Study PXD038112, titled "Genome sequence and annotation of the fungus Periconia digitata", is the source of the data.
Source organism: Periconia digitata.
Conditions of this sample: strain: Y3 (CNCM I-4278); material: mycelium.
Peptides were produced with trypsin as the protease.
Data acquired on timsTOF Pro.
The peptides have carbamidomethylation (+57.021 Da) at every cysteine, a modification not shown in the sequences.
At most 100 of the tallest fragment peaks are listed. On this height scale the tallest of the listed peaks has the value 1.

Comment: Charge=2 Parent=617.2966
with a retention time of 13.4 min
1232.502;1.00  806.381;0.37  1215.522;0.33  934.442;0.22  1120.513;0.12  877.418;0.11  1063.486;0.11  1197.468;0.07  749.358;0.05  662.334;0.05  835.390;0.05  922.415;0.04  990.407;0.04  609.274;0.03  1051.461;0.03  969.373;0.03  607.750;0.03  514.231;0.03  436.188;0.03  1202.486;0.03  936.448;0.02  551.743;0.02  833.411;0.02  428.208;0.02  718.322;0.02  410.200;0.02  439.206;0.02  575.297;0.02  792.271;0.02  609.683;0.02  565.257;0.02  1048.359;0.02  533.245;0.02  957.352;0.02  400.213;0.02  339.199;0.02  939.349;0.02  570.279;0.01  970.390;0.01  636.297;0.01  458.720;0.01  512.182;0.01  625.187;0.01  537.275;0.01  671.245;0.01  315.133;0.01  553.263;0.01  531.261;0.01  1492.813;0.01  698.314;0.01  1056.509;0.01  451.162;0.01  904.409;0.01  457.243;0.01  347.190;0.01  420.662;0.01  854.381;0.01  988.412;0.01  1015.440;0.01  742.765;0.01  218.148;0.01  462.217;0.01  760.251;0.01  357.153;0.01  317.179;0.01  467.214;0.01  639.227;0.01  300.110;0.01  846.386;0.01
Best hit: LGEGAGSSLDEAK, 99%
Mods: none; Chemical formula: C50H84N14O22; Theoretical neutral mass: 1232.5885 Da; Mass error: -7.9 ppm; Cleavages seen: 11 of 12; Protein match: Large ribosomal subunit protein mL44 (PDIGIT_LOCUS4330, A0A9W4U8I9); Position in protein: 414-426; Protein's organism: Periconia digitata; Order taken from the database: A12-K13
Explained peaks:
218.148 → y2
347.190 → y3
462.217 → y4
575.297 → y5
662.334 → y6
749.358 → y7
806.381 → y8
877.418 → y9
439.206 → y9^2
934.442 → y10
1063.486 → y11
1120.513 → y12
428.208 → b5
458.720 → y10-H2O^2
551.743 → y12-H2O^2
410.200 → b5-H2O
467.214 → b6-H2O
400.213 → a5